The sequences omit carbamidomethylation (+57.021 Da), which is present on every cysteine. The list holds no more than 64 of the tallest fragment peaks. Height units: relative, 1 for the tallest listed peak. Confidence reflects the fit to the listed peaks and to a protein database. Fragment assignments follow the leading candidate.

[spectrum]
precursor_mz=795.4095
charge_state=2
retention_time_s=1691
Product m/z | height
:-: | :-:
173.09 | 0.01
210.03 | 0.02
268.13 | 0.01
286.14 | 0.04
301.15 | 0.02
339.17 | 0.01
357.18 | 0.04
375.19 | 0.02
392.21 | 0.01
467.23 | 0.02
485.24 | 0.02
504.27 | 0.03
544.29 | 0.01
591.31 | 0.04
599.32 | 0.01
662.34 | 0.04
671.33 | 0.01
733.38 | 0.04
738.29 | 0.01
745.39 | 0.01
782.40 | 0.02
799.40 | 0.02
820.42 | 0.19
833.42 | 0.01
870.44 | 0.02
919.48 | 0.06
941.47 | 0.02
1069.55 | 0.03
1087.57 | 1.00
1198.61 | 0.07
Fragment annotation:
y13 1087.57
y10 820.42
y14-NH3 1198.61
y11 919.48
b4-H2O 357.18
b3-H2O 286.14
y9 733.38
y7 591.31
y8 662.34
y13-H2O 1069.55
y6 504.27
int(TAQ) 301.15
b4 375.19
b5-H2O 485.24
y14-H2O++ 599.32
y13++ 544.29
b7 671.33
int(TA) 173.09
Call: TTTAQPAVSAASSGAAAK - 90%
Modified residues: none; Formula: C65H112N20O26; Calculated mass: 1588.8057 Da; Bond coverage: 8 of 17; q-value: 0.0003; Observed mass: 1588.804 Da; Stretches of unproven order: T1-A4, P6-A7, S13-K18

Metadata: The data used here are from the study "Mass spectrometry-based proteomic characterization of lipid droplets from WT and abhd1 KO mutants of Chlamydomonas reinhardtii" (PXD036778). The sample derives from Chlamydomonas reinhardtii. Sample conditions: material: isolated lipid droplets; treatment: nitrogen starvation; genotype: abhd1-1 knockout. The proteins underwent trypsin digestion. Analysis was carried out on Q Exactive HF.